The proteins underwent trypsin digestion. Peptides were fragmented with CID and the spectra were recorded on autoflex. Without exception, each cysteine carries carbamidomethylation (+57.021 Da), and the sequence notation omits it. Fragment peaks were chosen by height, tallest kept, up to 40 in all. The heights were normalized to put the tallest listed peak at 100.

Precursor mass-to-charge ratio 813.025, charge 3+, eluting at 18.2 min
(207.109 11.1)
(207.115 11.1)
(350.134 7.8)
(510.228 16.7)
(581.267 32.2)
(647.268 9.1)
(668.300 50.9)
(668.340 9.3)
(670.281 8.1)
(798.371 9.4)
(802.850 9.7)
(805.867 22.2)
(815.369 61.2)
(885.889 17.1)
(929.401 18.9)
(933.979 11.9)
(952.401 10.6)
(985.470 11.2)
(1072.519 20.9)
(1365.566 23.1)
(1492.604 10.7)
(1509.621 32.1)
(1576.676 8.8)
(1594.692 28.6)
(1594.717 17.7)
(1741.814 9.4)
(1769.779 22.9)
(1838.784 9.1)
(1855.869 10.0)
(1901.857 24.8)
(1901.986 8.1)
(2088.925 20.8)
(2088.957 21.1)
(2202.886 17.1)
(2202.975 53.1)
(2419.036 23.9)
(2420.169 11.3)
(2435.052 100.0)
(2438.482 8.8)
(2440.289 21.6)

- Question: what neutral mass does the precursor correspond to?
  Take the m/z, subtract 1.00728, multiply what remains by 3, and you get 2436.053 Da.

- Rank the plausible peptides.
  SFDWYQGHSWASGLFSAYDGR - 0.99

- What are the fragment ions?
  m/z 207.115: a2
m/z 350.134: b3
m/z 510.228: y4
m/z 581.267: y5
m/z 668.300: y6
m/z 802.850: b14-H2O²⁺
m/z 805.867: y15²⁺
m/z 815.369: y7
m/z 985.470: y9
m/z 1072.519: y10
m/z 1365.566: b11
m/z 1492.604: b13-NH3
m/z 1509.621: b13
m/z 1769.779: b15
m/z 1838.784: b16-H2O
m/z 1901.857: y17
m/z 2202.975: y19